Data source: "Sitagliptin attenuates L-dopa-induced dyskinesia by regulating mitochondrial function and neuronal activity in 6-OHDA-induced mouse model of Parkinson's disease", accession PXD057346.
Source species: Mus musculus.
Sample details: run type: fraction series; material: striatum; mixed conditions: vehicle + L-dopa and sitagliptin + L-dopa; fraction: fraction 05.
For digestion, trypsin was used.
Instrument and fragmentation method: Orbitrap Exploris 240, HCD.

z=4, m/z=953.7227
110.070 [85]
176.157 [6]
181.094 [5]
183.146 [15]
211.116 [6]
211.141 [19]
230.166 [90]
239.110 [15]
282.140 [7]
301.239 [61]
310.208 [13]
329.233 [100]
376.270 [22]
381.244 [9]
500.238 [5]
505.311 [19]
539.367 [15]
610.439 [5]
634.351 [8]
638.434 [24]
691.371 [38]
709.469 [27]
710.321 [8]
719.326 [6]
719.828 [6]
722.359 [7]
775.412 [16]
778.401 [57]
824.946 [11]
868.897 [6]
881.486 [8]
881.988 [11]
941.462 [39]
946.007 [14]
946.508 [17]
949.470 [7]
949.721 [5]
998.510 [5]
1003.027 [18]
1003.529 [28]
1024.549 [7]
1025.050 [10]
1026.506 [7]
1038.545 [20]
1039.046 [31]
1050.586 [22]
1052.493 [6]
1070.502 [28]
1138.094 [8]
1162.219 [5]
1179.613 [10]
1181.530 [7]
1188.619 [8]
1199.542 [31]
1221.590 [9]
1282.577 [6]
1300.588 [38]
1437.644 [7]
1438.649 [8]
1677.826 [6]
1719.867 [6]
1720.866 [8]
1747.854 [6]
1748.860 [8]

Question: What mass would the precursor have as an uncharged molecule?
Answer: The m/z less the proton mass (1.00728), all multiplied by 4, is 3810.862 Da.

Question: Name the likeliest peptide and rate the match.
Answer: [TMT6plex]-VPLVAPEDLRDDVIENAPTTHTEEYSGEEK[TMT6plex]
Chance of being right: 99%
Not ruled out: nothing close

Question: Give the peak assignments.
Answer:
imm H	110.07
PL-CO internal	183.15
TH-CO internal	211.12
PL internal	211.14
whole tag	230.17
TH internal	239.11
a1	301.24
PLV internal	310.21
b1	329.23
y1	376.27
PLVA internal	381.24
DLRD internal	500.24
y2	505.31
b3	539.37
a4	610.44
y3	634.35
b4	638.43
y4	691.37
b5	709.47
y10-H2O++	710.32
y10++	719.33
y10++ M+1	719.83
b12++	775.41
y5	778.40
b13++	824.95
y13++	868.90
b14++	881.49
b14++ M+1	881.99
y6	941.46
b15++	946.01
b15++ M+1	946.51
precursor-NH3++++	949.47
precursor-NH3++++ M+1	949.72
b16++	1003.03
b16++ M+1	1003.53
b17++	1038.55
b17++ M+1	1039.05
b8	1050.59
y7-H2O	1052.49
y7	1070.50
b20-NH3++	1179.61
y8-H2O	1181.53
y8	1199.54
y9-H2O	1282.58
y9	1300.59
y10	1437.64
y10 M+1	1438.65

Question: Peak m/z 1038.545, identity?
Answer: The ion observed at m/z 1038.545 is b17++. It represents the first 17 residues (VPLVAPEDLRDDVIENA), charge 2+.

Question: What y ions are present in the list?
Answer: y1, y2, y3, y4, y5, y6, y7, y8, y9, y10 and y13.

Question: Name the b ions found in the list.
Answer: b1, b3, b4, b5, b8, b12, b13, b14, b15, b16 and b17.